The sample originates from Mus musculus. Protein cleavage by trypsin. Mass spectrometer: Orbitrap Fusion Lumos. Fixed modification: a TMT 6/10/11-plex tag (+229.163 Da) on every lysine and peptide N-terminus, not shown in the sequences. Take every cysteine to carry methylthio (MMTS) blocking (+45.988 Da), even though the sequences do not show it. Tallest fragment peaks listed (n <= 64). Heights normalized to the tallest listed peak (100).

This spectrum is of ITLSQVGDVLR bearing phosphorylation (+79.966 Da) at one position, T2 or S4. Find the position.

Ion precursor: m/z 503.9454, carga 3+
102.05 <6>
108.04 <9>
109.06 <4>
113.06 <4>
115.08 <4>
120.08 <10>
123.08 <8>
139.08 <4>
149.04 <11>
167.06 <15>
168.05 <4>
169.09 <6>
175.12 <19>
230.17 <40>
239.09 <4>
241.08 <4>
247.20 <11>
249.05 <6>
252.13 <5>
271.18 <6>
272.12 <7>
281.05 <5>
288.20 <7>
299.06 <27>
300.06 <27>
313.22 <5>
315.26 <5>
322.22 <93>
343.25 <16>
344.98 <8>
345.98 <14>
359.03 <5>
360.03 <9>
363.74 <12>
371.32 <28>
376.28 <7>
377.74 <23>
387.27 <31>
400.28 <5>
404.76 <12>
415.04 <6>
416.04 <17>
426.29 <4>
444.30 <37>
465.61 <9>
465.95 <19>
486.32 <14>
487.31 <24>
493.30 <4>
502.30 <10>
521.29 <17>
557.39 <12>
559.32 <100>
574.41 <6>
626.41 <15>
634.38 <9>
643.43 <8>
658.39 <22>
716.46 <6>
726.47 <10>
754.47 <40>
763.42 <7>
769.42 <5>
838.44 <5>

b2 at 444.30 and b3 at 557.39 can be explained by S4 but not by T2. Answer: S4 (ITLS[Phospho]QVGDVLR).

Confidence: secure
Matched peaks: 175.12 [y1]; 230.17 [cleaved tag]; 271.18 [y2-17]; 272.12 [int VGD]; 288.20 [y2]; 315.26 [a1]; 343.25 [b1]; 387.27 [y3]; 426.29 [b2-18]; 444.30 [b2]; 502.30 [y4]; 557.39 [b3]; 559.32 [y5]; 626.41 [b4-98]; 658.39 [y6]; 754.47 [b5-98]; 769.42 [y7-17]